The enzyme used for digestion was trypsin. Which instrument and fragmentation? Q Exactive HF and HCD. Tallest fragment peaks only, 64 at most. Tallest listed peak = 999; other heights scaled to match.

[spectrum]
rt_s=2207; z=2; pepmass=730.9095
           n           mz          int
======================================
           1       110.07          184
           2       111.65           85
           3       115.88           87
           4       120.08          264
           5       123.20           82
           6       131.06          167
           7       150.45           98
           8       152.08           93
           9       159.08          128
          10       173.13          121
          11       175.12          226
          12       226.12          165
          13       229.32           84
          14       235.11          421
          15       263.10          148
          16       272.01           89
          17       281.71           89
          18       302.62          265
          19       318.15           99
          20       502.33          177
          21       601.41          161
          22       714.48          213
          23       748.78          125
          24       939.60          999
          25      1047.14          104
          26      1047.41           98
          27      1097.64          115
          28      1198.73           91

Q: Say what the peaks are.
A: 175.12: y1 +R; 502.33: y4 +TLL; 601.41: y5 +V; 714.48: y6 +I; 939.60: y8 +PQ; 1198.73: y11 +TGT; 263.10: b2 +DF; 235.11: a2; 159.08: internal TG; 226.12: internal PQ; 120.08: immonium F

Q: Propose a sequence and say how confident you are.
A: DFTGTPQIVTLLR
ID confidence: firm
Also possible: none in contention